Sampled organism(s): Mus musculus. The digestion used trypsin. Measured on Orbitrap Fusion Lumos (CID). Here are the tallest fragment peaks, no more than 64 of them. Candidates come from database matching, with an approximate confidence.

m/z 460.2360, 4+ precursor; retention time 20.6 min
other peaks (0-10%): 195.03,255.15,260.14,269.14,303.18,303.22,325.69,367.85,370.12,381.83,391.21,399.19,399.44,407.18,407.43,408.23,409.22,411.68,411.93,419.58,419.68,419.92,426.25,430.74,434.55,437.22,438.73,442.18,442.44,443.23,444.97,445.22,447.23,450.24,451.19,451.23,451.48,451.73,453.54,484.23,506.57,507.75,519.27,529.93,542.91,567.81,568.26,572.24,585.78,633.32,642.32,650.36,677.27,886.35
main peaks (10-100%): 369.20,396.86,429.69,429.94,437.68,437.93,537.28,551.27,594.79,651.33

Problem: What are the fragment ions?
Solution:
303.22  y_2
450.24  y_8++
507.75  y_9++
551.27  y_10++
367.85  y_10+++
594.79  y_11++
396.86  y_11+++
651.33  y_12++
434.55  y_12+++
529.93  y_15+++
409.22  b_4
537.28  b_5
269.14  b_5++
650.36  b_6
325.69  b_6++
369.20  b_7++
585.78  y_11-H2O++
642.32  y_12-H2O++
391.21  b_4-H2O
519.27  b_5-H2O
260.14  b_5-H2O++

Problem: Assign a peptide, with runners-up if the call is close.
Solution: HIGTQISSDSHGSIDKR, near certain

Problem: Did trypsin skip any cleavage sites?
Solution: 1, namely after K16.

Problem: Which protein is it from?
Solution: Little elongation complex subunit 1 (Ice1, E9Q286), residues 185 to 201.

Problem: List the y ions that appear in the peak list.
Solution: y2, y8, y9, y10, y11, y12 and y15.

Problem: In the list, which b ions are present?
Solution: b4, b5, b6 and b7.